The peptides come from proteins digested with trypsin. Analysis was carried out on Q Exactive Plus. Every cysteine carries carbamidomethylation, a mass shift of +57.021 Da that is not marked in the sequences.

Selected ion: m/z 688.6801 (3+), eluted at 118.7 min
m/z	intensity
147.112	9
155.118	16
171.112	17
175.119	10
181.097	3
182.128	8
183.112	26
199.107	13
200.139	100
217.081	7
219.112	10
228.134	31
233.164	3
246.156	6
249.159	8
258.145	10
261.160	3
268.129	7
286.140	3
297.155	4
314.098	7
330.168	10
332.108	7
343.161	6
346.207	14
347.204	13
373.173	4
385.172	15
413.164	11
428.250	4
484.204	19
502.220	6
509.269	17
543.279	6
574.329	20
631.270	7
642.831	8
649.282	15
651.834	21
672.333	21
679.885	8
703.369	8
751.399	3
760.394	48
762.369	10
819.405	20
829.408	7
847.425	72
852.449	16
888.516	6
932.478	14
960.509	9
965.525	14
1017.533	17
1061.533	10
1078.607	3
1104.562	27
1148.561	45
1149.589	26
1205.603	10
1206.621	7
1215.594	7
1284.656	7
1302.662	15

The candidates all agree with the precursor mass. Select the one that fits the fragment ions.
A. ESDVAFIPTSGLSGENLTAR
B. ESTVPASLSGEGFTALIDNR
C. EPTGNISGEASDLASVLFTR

Best fit: A
b and y ion matches: 18 for A, 3 for B and 2 for C.

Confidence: 0.99
Ions assigned:
171.11: int. VA
175.12: y1
181.10: int. PT-H2O
199.11: int. PT
217.08: b2
219.11: int. AF
233.16: int. FI-CO
246.16: y2
258.15: int. SGL
261.16: int. FI
286.14: int. DVA
314.10: b3-H2O
332.11: b3
343.16: int. PTSG
347.20: y3
373.17: int. SDVA
413.16: b4-H2O
484.20: b5-H2O
509.27: y10 2+
543.28: int. PTSGLS
574.33: y5
631.27: b6-H2O
642.83: y13-H2O 2+
649.28: b6
651.83: y13 2+
703.37: y6
760.39: y7
762.37: b7
829.41: y8-H2O
847.43: y8
960.51: y9
1017.53: y10
1104.56: y11
1205.60: y12
1284.66: y13-H2O
1302.66: y13
Probably mixed in: NISELFYYAQK [z=2] - y1 147.11, b2 228.13, y3 346.21, y5 672.33, y6 819.41, y8 1061.53, y9 1148.56